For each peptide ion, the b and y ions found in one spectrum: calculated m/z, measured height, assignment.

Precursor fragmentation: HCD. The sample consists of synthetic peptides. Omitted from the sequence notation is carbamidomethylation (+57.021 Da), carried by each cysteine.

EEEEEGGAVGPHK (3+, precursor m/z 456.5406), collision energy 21
851.437 : 2% y9
831.300 : 3% b8
760.263 : 2% b7
722.394 : 5% y8
619.786 : 4% y12^2
608.352 : 2% y6
555.265 : 100% y11^2
490.743 : 82% y10^2
438.246 : 22% y4
426.222 : 69% y9^2
388.135 : 4% b3
381.224 : 3% y3
361.701 : 86% y8^2
333.190 : 7% y7^2
304.679 : 3% y6^2
269.161 : 7% y5^2
259.092 : 24% b2
219.627 : 4% y4^2
147.113 : 5% y1

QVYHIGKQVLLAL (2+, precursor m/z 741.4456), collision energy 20
1279.752 : 1% b11
1254.757 : 3% y11
1166.668 : 8% b10
1091.693 : 3% y10
1053.584 : 7% b9
841.551 : 10% y8
826.457 : 2% b7
784.529 : 1% y7
698.362 : 3% b6
675.898 : 100% b12^2
641.341 : 11% b5
640.380 : 79% b11^2
627.882 : 6% y11^2
583.838 : 22% b10^2
546.350 : 2% y10^2
528.376 : 1% y5
528.257 : 6% b4
527.296 : 4% b9^2
429.307 : 5% y4
391.198 : 4% b3
316.223 : 7% y3
228.134 : 6% b2
203.139 : 4% y2
132.102 : 1% y1

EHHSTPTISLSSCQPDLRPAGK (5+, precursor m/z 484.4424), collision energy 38
981.548 : 17% y9
903.432 : 8% b8
853.489 : 94% y8
790.348 : 25% b7
756.436 : 39% y7
658.325 : 8% y12^2
641.409 : 100% y6
592.247 : 29% b5
528.325 : 17% y5
495.736 : 16% b9^2
491.200 : 11% b4
452.220 : 13% b8^2
427.248 : 65% y8^2
404.168 : 24% b3
395.678 : 24% b7^2
372.224 : 31% y4
345.154 : 9% b6^2
321.208 : 40% y6^2
296.627 : 6% b5^2
275.171 : 12% y3
267.109 : 25% b2
246.104 : 7% b4^2
204.134 : 18% y2
198.087 : 6% b5^3
147.113 : 57% y1

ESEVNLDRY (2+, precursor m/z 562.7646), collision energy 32
995.479 : 7% y8
908.447 : 18% y7
779.405 : 40% y6
680.336 : 100% y5
566.293 : 32% y4
453.209 : 28% y3
445.193 : 1% b4
346.124 : 10% b3
340.672 : 1% y5^2
338.182 : 20% y2
217.082 : 10% b2
182.081 : 27% y1